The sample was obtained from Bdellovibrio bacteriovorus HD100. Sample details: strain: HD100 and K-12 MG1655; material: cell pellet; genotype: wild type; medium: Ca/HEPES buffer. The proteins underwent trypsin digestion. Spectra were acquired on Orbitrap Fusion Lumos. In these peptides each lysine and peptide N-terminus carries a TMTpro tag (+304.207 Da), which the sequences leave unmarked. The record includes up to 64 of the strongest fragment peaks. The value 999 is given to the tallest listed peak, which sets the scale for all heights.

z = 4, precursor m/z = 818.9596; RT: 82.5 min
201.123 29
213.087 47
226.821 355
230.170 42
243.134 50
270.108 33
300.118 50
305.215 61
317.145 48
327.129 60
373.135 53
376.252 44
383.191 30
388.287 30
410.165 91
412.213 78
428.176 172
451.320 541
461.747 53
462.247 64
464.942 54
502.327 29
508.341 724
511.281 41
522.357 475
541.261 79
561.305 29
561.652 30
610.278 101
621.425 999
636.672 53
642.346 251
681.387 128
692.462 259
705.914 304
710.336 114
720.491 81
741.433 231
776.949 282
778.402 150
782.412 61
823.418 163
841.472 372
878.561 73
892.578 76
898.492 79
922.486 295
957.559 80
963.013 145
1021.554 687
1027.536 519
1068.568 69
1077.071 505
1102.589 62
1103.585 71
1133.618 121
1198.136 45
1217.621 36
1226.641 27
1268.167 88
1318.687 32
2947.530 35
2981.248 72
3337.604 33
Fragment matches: y1 451.320; y2 522.357; y3 621.425; y4 720.491; y6 878.561; b1 376.252; b4 778.402; b7++ 705.914; b8++ 741.433; b9++ 776.949; b10++ 841.472; b11++ 898.492; b12++ 963.013; b13++ 1027.536; b14++ 1077.071; b15++ 1133.618; b16++ 1198.136; b17++ 1226.641; b14-NH3++ 1068.568; b18-H2O++ 1268.167; internal IS 201.123; internal IE 243.134; internal ENE 373.135; intact tag 305.215
Suggested sequence: AWTDISKAAENEEVIEGTVVAK, 0.99
Mods: only the fixed ones; Calculated monoisotopic mass: 3271.8122 Da; Mass error: -0.9 ppm; Bond coverage: 17 of 21; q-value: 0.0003; Protein's organism: Bdellovibrio bacteriovorus
Looks chimeric with: EM[Oxidation]EIVVPDSQLSLAIGK (3+), giving y2 508.341; y4 692.462; b3 710.336; b4 823.418; y6 892.578; b5 922.486; b6 1021.554